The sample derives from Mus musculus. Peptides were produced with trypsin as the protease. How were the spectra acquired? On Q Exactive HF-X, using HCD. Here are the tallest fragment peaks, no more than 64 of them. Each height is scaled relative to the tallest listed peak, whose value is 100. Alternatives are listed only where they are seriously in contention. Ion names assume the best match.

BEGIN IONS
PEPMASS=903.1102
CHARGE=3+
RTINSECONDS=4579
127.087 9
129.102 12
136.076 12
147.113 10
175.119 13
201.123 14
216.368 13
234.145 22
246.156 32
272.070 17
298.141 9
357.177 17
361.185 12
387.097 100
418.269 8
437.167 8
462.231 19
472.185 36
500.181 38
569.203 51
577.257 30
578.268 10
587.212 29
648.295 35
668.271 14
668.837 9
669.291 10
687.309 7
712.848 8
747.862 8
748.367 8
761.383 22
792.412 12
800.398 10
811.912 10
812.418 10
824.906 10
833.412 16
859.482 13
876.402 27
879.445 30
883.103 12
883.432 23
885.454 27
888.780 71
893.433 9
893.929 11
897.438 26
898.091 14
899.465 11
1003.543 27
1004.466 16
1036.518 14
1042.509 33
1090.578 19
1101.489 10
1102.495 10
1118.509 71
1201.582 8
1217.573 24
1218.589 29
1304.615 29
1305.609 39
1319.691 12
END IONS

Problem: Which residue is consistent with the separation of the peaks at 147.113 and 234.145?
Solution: gap=87.032; residue=serine (S); residue mass=87.032

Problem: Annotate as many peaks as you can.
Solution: 147.113 = y1+ +K, 234.145 = y2+ +S, 418.269 = y4+ +AI, 792.412 = y8+, 879.445 = y9+ +S, 1042.509 = y10+ +Y, 437.167 = b4+, 687.309 = b6+ +LH, 800.398 = b7+ +L, 899.465 = b8+ +V, 1036.518 = b9+ +H, 747.862 = b13++, 833.412 = b14++ +K[Carbamyl], 129.102 = y1-H2O+, 201.123 = y4-NH3++, 824.906 = b14-NH3++, 897.438 = prec-NH3+++, 136.076 = Y immonium, 748.367 = b13++ M+1

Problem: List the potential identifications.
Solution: YSGELHLVHWNSAK[Carbamyl]YSSASEAISK (prob. 0.90)

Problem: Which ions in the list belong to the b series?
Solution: b4, b6, b7, b8, b9, b13 and b14.

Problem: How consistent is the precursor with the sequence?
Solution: m/z (calc) = 903.1085; error = +1.8 ppm.